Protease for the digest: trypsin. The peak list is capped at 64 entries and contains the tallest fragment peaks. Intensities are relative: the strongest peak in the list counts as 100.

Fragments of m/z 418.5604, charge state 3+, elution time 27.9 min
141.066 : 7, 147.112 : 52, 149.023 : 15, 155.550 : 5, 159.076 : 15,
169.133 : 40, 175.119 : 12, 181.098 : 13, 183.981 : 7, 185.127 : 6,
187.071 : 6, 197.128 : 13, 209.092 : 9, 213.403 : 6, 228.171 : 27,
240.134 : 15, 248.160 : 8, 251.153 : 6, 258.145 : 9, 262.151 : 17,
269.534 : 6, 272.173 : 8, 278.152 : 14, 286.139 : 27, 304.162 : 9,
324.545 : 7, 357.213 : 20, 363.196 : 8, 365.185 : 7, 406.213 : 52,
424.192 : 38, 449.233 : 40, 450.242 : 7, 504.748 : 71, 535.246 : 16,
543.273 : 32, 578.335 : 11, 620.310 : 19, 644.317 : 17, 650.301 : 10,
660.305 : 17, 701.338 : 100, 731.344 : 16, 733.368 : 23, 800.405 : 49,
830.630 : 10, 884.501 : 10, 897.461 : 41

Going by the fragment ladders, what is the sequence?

Neutral mass 1252.659 Da (precursor m/z 418.5604, 3+).

Series: y; read from: C-terminus; start: water plus a proton (19.018):
y1 147.112: +128.094 = K
y2 278.152: +131.040 = M
y ion 406.213: +128.061 = maybe Q, or A + G; order not shown
y ion 543.273: +137.060 = H
y ion 644.317: +101.044 = T
y ion 701.338: +57.021 = G
y ion 800.405: +99.067 = V
y ion 897.461: +97.056 = P
From the end of the y ladder to the whole peptide (MH+): 356.21 = a stretch of undetermined residues

Beginning at a proton (1.007), read the b ions from the N-terminus:
b2 228.171: +227.164 = maybe K + V; order not shown
b3 357.213: +129.042 = E

So far the sequence reads (227.164 Da)EPVGTH(128.061 Da)MK, with masses in place of the unread parts.

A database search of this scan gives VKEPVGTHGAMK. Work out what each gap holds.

Gap 227.164 -> VK (227.163)
Gap 128.061 -> GA (128.059)
Its calculated mass is 1252.660 Da, and the precursor gives 1252.659.

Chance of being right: 99%
What each peak is: y1 at 147.11, y2 at 278.15, y4 at 406.21, y5 at 543.27, y6 at 644.32, y7 at 701.34, y8 at 800.41, y9 at 897.46, y9^2 at 449.23, b2 at 228.17, b3 at 357.21, y10-18^2 at 504.75, internal-GT-18 at 141.07, internal-GT at 159.08, internal-PV-28 at 169.13, internal-PV at 197.13, internal-KE-18 at 240.13, internal-KE at 258.15